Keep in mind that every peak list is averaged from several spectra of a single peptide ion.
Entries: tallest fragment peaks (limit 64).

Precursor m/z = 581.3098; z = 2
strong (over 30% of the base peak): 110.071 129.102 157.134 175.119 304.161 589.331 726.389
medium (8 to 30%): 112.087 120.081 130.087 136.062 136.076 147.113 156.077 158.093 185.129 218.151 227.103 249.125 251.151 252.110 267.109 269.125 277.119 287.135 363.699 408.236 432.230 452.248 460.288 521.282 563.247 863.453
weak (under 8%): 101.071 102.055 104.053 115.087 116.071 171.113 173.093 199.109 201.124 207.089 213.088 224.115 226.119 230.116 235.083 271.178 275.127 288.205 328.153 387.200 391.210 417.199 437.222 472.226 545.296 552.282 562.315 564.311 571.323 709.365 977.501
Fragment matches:
- 102.055: imm. E
- 110.071: imm. H
- 112.087: imm. R-NH3
- 157.134: a_2
- 158.093: y_1-NH3
- 173.093: TA internal
- 175.119: y_1
- 185.129: b_2
- 224.115: NH-CO internal
- 252.110: NH internal
- 267.109: HE internal
- 271.178: a_3
- 275.127: HH internal
- 288.205: y_2
- 363.699: y_6(2+)
- 432.230: y_7(2+)
- 460.288: y_4
- 571.323: y_5-H2O
- 589.331: y_5
- 709.365: y_6-NH3
- 726.389: y_6
- 863.453: y_7
- 977.501: y_8
Proposed peptide: ALNHHETALR [99%]
Monoisotopic mass: 1160.6051 Da
Matched intensity: 54%
Backbone bonds with an ion: 7 of 9
Protein: Porphobilinogen deaminase (hemC, P06983)
Location: 218-227
Taxon: Escherichia coli
Residues the ladder does not order: A1-L2, T7-A8

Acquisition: Sample from Escherichia coli. Fragmentation type: HCD.